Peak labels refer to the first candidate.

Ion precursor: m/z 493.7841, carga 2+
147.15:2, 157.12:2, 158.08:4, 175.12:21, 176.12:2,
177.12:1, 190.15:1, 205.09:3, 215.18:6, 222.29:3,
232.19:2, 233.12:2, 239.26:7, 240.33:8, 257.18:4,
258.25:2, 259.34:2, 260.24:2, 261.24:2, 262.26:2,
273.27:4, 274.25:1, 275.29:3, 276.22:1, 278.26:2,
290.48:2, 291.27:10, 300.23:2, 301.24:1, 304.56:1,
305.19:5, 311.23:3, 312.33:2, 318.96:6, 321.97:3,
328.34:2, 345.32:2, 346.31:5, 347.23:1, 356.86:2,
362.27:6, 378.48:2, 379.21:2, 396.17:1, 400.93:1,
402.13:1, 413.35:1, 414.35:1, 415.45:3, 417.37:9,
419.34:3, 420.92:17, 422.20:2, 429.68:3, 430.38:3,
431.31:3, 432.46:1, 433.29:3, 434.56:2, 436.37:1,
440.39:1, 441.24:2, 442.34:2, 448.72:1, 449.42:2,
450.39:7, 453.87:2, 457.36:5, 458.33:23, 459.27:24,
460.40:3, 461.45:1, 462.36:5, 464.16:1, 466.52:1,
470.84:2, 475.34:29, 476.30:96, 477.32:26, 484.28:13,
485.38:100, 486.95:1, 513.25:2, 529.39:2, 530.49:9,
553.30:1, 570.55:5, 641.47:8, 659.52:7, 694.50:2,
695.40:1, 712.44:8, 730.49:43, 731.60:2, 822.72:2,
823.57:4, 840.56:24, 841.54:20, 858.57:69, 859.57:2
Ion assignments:
y_1 +K 147.15
y_2 +Q 275.29
y_3 +A 346.31
y_4 +A 417.37
y_5 +I 530.49
y_6 +E 659.52
y_7 +A 730.49
y_8 +Q 858.57
b_4 457.36
b_5 +I 570.55
b_7 +AA 712.44
b_8 +Q 840.56
b_2-H2O 239.26
b_2-NH3 240.33
b_3-NH3 311.23
b_8-NH3 823.57
b_8++ or y_8-H2O++ 420.92
y_7 isotope 731.60
y_8 isotope 859.57
Shortlist:
1. KQAEIAAQK	high
Mods: none | Formula: C42H75N13O14 | Mass error: -2.0 ppm | Share of listed intensity explained: 30% | Bonds covered: 8 of 8 | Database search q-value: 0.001 | From protein: ATP synthase subunit b (atpF, Q8A9U9) | Location: 96-104 | Residues whose order the peaks leave open: none

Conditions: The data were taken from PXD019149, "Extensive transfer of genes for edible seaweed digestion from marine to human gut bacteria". This one is from Bacteroides thetaiotaomicron. Experimental condition: strain: 3731. Cleaved with trypsin. Which instrument and fragmentation? LTQ Orbitrap Classic and CID. Low-resolution MS/MS; allow 0.5 m/z on fragment masses.